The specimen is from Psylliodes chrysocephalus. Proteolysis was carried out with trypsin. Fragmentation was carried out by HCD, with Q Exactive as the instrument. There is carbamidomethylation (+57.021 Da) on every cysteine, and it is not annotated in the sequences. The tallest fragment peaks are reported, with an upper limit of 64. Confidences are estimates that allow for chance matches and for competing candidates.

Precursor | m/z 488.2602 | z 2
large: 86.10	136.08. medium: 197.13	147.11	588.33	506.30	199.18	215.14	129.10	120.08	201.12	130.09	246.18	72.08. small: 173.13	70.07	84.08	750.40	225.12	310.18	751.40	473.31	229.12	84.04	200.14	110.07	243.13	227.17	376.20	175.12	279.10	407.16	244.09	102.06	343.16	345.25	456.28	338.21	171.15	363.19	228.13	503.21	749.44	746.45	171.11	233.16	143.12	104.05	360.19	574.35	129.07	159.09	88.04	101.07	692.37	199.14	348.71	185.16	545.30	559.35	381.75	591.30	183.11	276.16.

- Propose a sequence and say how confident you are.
  [Gln->pyro-Glu]-QLYDQVVK
ID confidence: high

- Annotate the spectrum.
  {"imm V": 72.08, "a1": 84.04, "imm K-17": 84.08, "imm L/I": 86.10, "imm D": 88.04, "imm Q": 101.07, "y1-18": 129.10, "y1-17": 130.09, "imm Y": 136.08, "y1": 147.11, "VV-28 internal": 171.15, "a2": 197.13, "VV internal": 199.14, "QV-28 internal": 200.14, "b2": 225.12, "QV internal": 228.13, "DQ internal": 244.09, "y2": 246.18, "YD internal": 279.10, "DQV internal": 343.16, "y3": 345.25, "a3": 360.19, "y6^2+": 376.20, "YDQ internal": 407.16, "y4-17": 456.28, "y4": 473.31, "b4": 503.21, "y5": 588.33, "y6": 751.40}